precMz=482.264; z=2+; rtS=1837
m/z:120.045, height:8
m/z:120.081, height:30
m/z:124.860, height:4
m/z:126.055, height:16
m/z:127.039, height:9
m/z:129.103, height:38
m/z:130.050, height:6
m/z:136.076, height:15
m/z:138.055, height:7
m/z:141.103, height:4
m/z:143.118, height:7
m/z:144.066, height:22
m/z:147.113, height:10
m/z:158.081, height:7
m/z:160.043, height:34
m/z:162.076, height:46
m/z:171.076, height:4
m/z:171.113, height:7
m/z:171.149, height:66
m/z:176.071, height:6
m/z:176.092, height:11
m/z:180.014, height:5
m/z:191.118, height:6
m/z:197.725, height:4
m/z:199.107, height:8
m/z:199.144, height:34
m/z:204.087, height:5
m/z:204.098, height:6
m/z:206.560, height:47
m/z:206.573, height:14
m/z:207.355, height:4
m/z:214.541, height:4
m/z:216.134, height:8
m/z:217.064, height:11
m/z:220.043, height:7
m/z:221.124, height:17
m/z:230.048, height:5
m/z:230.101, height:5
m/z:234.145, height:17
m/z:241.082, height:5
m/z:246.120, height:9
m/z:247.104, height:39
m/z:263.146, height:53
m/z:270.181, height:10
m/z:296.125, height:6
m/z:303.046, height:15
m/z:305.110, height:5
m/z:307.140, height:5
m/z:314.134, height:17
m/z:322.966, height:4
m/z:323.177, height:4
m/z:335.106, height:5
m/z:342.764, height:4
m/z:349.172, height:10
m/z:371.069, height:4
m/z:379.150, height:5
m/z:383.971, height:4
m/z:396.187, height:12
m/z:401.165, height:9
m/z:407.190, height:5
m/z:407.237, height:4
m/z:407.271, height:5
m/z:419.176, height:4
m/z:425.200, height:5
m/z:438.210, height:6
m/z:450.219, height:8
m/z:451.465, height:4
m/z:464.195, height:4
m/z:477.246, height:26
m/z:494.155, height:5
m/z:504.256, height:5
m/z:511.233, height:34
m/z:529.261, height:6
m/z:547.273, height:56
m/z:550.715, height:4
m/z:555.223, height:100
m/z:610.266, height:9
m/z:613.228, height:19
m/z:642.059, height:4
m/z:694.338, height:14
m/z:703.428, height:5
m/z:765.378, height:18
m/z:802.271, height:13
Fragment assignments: 120.081: immonium F, 129.103: y1-H2O, 147.113: y1, 171.149: a2, 199.144: b2, 216.134: y2-H2O, 234.145: y2, 270.181: b3, 296.125: int. PTD-H2O, 314.134: int. PTD, 349.172: y3, 401.165: int. PTDS, 450.219: y4, 529.261: y5-H2O, 547.273: y5, 694.338: y6, 765.378: y7
Candidate peptides: {"VVAFPTDSK": "99%"}
Modifications: none; Elemental formula: C44H70N10O14; Calculated mass: 962.5073 Da; Matched intensity: 31%; Bonds covered: 7 of 8; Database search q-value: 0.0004; Protein: Suppressor of tumorigenicity 14 protein (ST14, Q9Y5Y6); Position in protein: 196-204; Precursor neutral mass: 962.513 Da; Cleavage: one end was not made by the enzyme; Residues the ladder does not order: none

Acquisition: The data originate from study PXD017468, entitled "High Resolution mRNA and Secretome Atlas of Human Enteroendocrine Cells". Species sampled: Homo sapiens. The sample: material: organoid conditioned medium; treatment: forskolin; dose: 10 µM; time: 24 h secretion after 5 days differentiation; extract: 10 kDa filtrate, endogenous peptides. The peptides result from digestion with trypsin. Recorded with HCD fragmentation (instrument: Q Exactive HF).